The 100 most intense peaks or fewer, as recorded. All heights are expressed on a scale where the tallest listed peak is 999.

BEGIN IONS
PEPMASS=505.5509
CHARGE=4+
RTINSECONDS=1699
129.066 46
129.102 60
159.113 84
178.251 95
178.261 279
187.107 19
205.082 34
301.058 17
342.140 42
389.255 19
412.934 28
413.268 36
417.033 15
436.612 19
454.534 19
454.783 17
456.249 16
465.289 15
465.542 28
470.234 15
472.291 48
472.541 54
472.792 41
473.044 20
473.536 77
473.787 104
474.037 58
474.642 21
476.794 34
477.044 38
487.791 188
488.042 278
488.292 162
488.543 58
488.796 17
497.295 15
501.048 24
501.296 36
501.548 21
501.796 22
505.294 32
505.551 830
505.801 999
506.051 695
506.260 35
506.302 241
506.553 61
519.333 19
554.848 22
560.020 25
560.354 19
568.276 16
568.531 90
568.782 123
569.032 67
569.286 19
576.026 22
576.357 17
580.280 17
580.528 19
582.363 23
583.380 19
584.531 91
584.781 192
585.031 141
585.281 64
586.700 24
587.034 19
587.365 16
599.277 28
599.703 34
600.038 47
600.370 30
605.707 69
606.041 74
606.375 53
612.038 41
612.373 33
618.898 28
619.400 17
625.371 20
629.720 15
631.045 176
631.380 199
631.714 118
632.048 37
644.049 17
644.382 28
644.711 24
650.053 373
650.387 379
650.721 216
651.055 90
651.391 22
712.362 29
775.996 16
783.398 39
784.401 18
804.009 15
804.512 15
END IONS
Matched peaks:
  129.066 b2
  205.082 y2
  342.140 y3
  412.934 b12^3
  413.268 b12^3 iso1
  436.612 b13^3
  456.249 y8^2
  470.234 y4
  473.536 y17^4
  473.787 y17^4 iso1
  474.037 y17^4 iso2
  487.791 y18^4
  488.042 y18^4 iso1
  488.292 y18^4 iso2
  488.543 y18^4 iso3
  501.048 p-18^4
  501.296 p-17^4
  501.548 p-17^4 iso1
  501.796 p-17^4 iso2
  505.551 p^4
  505.801 p^4 iso1
  506.051 p^4 iso2
  506.302 p^4 iso3
  554.848 b11^2
  560.020 b16^3
  560.354 b16^3 iso1
  599.277 y5
  605.707 b17^3
  606.041 b17^3 iso1
  606.375 b17^3 iso2
  612.038 y16^3
  612.373 y16^3 iso1
  618.898 b12^2
  619.400 b12^2 iso1
  631.045 y17^3
  631.380 y17^3 iso1
  631.714 y17^3 iso2
  632.048 y17^3 iso3
  650.053 y18^3
  650.387 y18^3 iso1
  650.721 y18^3 iso2
  651.055 y18^3 iso3
  712.362 y6
  783.398 y7
  784.401 y7 iso1
Top hit: AGGGQKVRLLKKALEKHAD
Assignment confidence: 0.99
Monoisotopic mass: 2018.1749 Da | Bond coverage: 10 of 18 | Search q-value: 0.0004 | Protein: Procollagen-lysine,2-oxoglutarate 5-dioxygenase 1 (PLOD1, Q02809)

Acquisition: The specimen is from Homo sapiens. Tissue lysed in CHAPS buffer; HLA-I (W6/32) and HLA-II (Tü39/L243) immunoaffinity purification, TFA elution, ultrafiltration; some ZipTip C18 desalted, others direct injection; label-free DDA on Orbitrap Fusion Lumos. Protease digestion: not performed. The measurements used Orbitrap Fusion Lumos as the mass spectrometer and HCD for fragmentation.